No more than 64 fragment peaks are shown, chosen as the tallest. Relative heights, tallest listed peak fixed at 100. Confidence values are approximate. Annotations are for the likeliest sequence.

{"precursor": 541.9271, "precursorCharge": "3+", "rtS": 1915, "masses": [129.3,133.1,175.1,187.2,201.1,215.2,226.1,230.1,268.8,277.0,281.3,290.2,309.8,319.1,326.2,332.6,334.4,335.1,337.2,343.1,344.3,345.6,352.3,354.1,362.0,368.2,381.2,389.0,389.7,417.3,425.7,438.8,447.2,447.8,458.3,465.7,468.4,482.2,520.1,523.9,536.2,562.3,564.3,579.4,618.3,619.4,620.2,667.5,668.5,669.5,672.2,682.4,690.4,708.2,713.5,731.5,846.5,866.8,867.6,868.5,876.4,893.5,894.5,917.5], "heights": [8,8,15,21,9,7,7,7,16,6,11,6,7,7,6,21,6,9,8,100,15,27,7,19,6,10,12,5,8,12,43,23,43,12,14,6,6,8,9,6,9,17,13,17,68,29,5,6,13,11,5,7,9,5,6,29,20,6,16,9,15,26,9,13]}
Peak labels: 175.1: y1+; 290.2: b4++; 309.8: y5++; 326.2: y3-NH3+; 337.2: b2+; 343.1: y3+; 389.7: b6++ or b9+++; 447.2: b7++; 458.3: y4+; 536.2: precursor-H2O+++; 562.3: b4-NH3+; 579.4: b4+; 618.3: y5+; 619.4: y5+ isotope; 731.5: y6+; 846.5: y7+; 893.5: b7+; 894.5: b7+ isotope; 917.5: y8+
Best hit: [+43.0058]-HRLEQADIC[+57.0215]DPAR
Estimated confidence: 80%

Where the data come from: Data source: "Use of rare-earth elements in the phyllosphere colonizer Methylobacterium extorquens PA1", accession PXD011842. The biological source of the sample is Methylorubrum extorquens PA1. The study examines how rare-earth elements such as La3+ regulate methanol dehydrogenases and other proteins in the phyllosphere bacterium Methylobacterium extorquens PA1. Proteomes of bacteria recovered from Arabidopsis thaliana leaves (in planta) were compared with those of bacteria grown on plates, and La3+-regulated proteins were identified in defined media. The sample: strain: PA1; material: bacterial cells. Proteins were digested with trypsin. Instrument = Orbitrap Fusion; fragmentation = HCD. Fragment m/z values are accurate only to about 0.5.